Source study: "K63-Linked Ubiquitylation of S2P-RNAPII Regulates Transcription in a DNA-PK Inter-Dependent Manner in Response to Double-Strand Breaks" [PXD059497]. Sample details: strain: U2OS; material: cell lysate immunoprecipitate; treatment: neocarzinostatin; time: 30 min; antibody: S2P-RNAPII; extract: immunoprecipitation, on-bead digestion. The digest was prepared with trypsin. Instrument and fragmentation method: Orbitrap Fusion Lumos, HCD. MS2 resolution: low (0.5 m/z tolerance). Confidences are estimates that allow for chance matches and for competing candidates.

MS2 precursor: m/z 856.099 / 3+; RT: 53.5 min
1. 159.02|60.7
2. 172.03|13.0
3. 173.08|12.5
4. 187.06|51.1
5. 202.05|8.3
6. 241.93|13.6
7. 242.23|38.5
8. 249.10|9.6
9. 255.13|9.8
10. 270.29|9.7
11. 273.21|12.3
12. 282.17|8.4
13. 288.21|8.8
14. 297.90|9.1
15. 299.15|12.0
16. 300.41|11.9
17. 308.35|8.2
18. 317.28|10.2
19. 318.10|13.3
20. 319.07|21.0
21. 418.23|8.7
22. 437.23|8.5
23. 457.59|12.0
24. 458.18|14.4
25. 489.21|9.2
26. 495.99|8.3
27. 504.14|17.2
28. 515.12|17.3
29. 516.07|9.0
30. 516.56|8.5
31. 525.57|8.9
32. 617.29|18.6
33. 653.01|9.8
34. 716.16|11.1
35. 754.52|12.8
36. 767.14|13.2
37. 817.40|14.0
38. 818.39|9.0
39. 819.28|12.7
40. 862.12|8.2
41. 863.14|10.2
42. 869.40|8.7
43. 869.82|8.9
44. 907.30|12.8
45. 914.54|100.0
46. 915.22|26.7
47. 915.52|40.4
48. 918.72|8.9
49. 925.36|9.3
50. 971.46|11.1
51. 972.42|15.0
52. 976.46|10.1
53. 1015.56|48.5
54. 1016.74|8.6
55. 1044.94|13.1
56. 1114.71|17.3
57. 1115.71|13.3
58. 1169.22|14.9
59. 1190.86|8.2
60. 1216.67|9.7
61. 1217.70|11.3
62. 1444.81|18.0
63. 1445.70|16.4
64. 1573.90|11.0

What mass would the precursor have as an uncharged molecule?
2565.275 Da. Working: subtract the proton mass 1.00728 from the m/z, then multiply by 3.

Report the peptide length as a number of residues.
Number of residues: 23.

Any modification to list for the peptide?
No, there is none to report.

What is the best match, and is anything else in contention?
SVLQYNSAMKNDTVTPAELSELR
Estimated probability: 0.99

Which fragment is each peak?
* 288.21 = y2
* 504.14 = y4
* 617.29 = y5
* 817.40 = y7
* 914.54 = y8
* 1015.56 = y9
* 1114.71 = y10
* 1444.81 = y13
* 1190.86 = y21++
* 187.06 = b2
* 282.17 = b3-H2O
* 976.46 = b9-H2O
* 159.02 = a2
* 818.39 = y7 isotope
* 1016.74 = y9 isotope
* 1115.71 = y10 isotope
* 1445.70 = y13 isotope